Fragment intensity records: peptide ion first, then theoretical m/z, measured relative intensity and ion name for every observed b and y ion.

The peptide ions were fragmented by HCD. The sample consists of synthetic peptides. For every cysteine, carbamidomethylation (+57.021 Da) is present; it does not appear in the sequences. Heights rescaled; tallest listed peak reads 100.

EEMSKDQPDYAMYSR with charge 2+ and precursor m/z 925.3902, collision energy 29
259.092, 25 [b_2]
627.292, 11 [y_5]
687.311, 30 [y_11^2]
720.287, 12 [b_6]
730.827, 15 [y_12^2]
790.355, 16 [y_6]
796.348, 14 [y_13^2]
848.345, 24 [b_7]
1002.435, 100 [y_8]
1130.494, 30 [y_9]
1245.521, 38 [y_10]

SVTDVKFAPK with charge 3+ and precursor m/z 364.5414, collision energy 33
147.113, 30 [y_1]
187.108, 35 [b_2]
244.166, 100 [y_2]
288.155, 3 [b_3]
295.687, 7 [y_5^2]
315.203, 29 [y_3]
345.221, 14 [y_6^2]
402.734, 9 [y_7^2]
403.182, 2 [b_4]
453.258, 17 [y_8^2]
462.271, 44 [y_4]
473.256, 2 [b_9^2]
590.366, 39 [y_5]
689.434, 23 [y_6]
804.461, 13 [y_7]
905.509, 4 [y_8]

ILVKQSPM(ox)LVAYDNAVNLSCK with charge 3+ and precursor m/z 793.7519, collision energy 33
147.113, 13 [y_1]
227.175, 100 [b_2]
307.143, 42 [y_2]
326.244, 15 [b_3]
335.218, 2 [b_6^2]
383.745, 21 [b_7^2]
394.175, 57 [y_3]
454.339, 2 [b_4]
457.262, 99 [b_8^2]
507.260, 30 [y_4]
513.804, 30 [b_9^2]
563.339, 7 [b_10^2]
582.397, 9 [b_5]
592.274, 2 [y_10^2]
621.302, 80 [y_5]
669.429, 28 [b_6]
720.371, 42 [y_6]
766.482, 3 [b_7]
791.408, 22 [y_7]
830.442, 3 [b_15^2]
905.451, 31 [y_8]
913.518, 54 [b_8]
1020.478, 42 [y_9]
1026.602, 25 [b_9]
1077.040, 2 [y_19^2]
1125.670, 6 [b_10]
1183.541, 43 [y_10]
1196.707, 4 [b_11]
1254.578, 57 [y_11]
1353.647, 7 [y_12]
1466.731, 2 [y_13]

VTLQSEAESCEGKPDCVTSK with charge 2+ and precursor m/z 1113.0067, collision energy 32
147.113, 9 [y_1]
201.123, 21 [b_2]
234.145, 17 [y_2]
335.193, 31 [y_3]
594.292, 29 [y_5]
806.371, 100 [y_7]
858.420, 12 [b_8]
991.488, 26 [y_9]
1012.949, 11 [y_18^2]
1105.483, 11 [b_10]
1120.530, 10 [y_10]
1280.561, 13 [y_11]
1367.593, 30 [y_12]
1496.636, 12 [y_13]
1567.673, 18 [y_14]
1783.747, 17 [y_16]

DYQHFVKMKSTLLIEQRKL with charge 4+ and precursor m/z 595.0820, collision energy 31
132.102, 26 [y_1]
260.197, 10 [y_2]
272.682, 14 [y_4^2]
279.098, 11 [b_2]
337.203, 17 [y_5^2]
393.745, 25 [y_6^2]
407.156, 8 [b_3]
416.298, 7 [y_3]
450.287, 13 [y_7^2]
487.294, 8 [y_12^3]
493.587, 3 [b_12^3]
506.829, 5 [y_8^2]
529.992, 7 [y_13^3]
531.282, 9 [b_13^3]
544.215, 15 [b_4]
544.357, 40 [y_4]
589.295, 18 [b_9^2]
600.869, 28 [y_10^2]
612.038, 14 [y_15^3]
657.724, 50 [y_16^3]
664.917, 21 [y_11^2]
673.399, 100 [y_5]
683.335, 8 [b_11^2]
691.283, 15 [b_5]
700.410, 19 [y_17^3]
730.437, 15 [y_12^2]
739.877, 42 [b_12^2]
749.409, 10 [b_18^3]
786.483, 57 [y_6]
790.352, 17 [b_6]
794.484, 7 [y_13^2]
796.419, 57 [b_13^2]
852.961, 9 [b_14^2]
899.567, 17 [y_7]

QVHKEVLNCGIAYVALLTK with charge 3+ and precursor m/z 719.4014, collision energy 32
147.113, 12 [y_1]
228.134, 11 [b_2]
248.160, 20 [y_2]
361.245, 20 [y_3]
365.193, 8 [b_3]
474.329, 9 [y_4]
474.767, 5 [b_8^2]
545.366, 25 [y_5]
554.782, 2 [b_9^2]
583.293, 11 [b_10^2]
622.331, 2 [b_5]
639.835, 2 [b_11^2]
644.434, 26 [y_6]
675.353, 5 [b_12^2]
721.399, 10 [b_6]
806.419, 3 [b_14^2]
807.497, 48 [y_7]
834.483, 8 [b_7]
878.535, 100 [y_8]
896.505, 3 [y_16^2]
965.035, 7 [y_17^2]
991.619, 12 [y_9]
1048.640, 25 [y_10]
1165.578, 2 [b_10]
1208.671, 6 [y_11]
1322.714, 2 [y_12]

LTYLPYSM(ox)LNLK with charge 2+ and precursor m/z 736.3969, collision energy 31
147.113, 3 [y_1]
215.139, 13 [b_2]
260.197, 2 [y_2]
361.199, 12 [y_6^2]
374.240, 4 [y_3]
378.202, 23 [b_3]
442.731, 1 [y_7^2]
487.324, 4 [y_4]
491.257, 30 [y_8^2]
547.799, 4 [y_9^2]
634.359, 2 [y_5]
679.855, 1 [y_11^2]
721.391, 9 [y_6]
884.455, 8 [y_7]
981.507, 100 [y_8]
1094.591, 10 [y_9]
1257.655, 5 [y_10]
1358.702, 1 [y_11]

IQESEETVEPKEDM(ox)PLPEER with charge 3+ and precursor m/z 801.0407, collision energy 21
175.119, 1 [y_1]
242.150, 57 [b_2]
304.162, 3 [y_2]
371.193, 18 [b_3]
444.218, 1 [y_7^2]
458.225, 3 [b_4]
530.257, 7 [y_4]
587.267, 4 [b_5]
678.827, 30 [y_11^2]
700.333, 1 [b_12^2]
716.310, 4 [b_6]
740.394, 6 [y_6]
743.348, 23 [y_12^2]
757.846, 2 [b_13^2]
792.882, 18 [y_13^2]
817.357, 3 [b_7]
831.364, 4 [b_14^2]
843.406, 19 [y_14^2]
887.429, 3 [y_7]
907.927, 17 [y_15^2]
916.426, 5 [b_8]
936.433, 3 [b_16^2]
972.449, 13 [y_16^2]
1015.965, 32 [y_17^2]
1045.468, 5 [b_9]
1049.480, 4 [b_18^2]
1080.486, 100 [y_18^2]
1356.646, 2 [y_11]

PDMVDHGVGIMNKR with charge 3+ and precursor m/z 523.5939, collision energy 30
175.119, 22 [y_1]
213.087, 38 [b_2]
344.127, 11 [b_3]
348.145, 15 [b_6^2]
376.655, 43 [b_7^2]
417.257, 9 [y_3]
426.189, 5 [b_8^2]
437.750, 5 [y_8^2]
454.700, 10 [b_9^2]
506.279, 47 [y_9^2]
548.297, 19 [y_4]
558.223, 12 [b_5]
563.793, 16 [y_10^2]
613.327, 29 [y_11^2]
661.381, 9 [y_5]
678.847, 62 [y_12^2]
718.403, 71 [y_6]
736.361, 100 [y_13^2]
752.303, 5 [b_7]
817.471, 15 [y_7]
874.493, 36 [y_8]
908.393, 6 [b_9]
1011.552, 3 [y_9]
1126.579, 4 [y_10]

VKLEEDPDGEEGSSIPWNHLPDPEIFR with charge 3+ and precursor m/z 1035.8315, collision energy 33
175.119, 6 [y_1]
228.171, 11 [b_2]
322.187, 2 [y_2]
341.255, 7 [b_3]
435.271, 6 [y_3]
437.227, 1 [y_7^2]
470.297, 3 [b_4]
562.298, 1 [y_9^2]
564.314, 1 [y_4]
599.340, 2 [b_5]
619.320, 2 [y_10^2]
661.367, 100 [y_5]
693.307, 1 [b_13^2]
712.359, 1 [y_11^2]
714.367, 12 [b_6]
736.823, 1 [b_14^2]
760.886, 14 [y_12^2]
776.394, 1 [y_6]
817.428, 1 [y_13^2]
873.446, 44 [y_7]
926.447, 3 [b_8]
932.971, 1 [y_16^2]
983.468, 1 [b_9]
986.531, 11 [y_8]
997.492, 1 [y_17^2]
1060.482, 2 [b_19^2]
1090.524, 2 [y_19^2]
1112.511, 2 [b_10]
1117.024, 1 [b_20^2]
1123.589, 7 [y_9]
1196.564, 7 [y_21^2]
1223.064, 1 [b_22^2]
1237.632, 4 [y_10]
1241.553, 1 [b_11]
1254.077, 1 [y_22^2]
1298.575, 1 [b_12]
1318.599, 1 [y_23^2]
1383.120, 1 [y_24^2]
1385.607, 1 [b_13]
1423.712, 2 [y_11]
1439.662, 2 [y_25^2]
1472.639, 2 [b_14]
1503.709, 2 [y_26^2]
1520.765, 17 [y_12]
1585.723, 4 [b_15]
1633.849, 1 [y_13]
1982.898, 1 [b_18]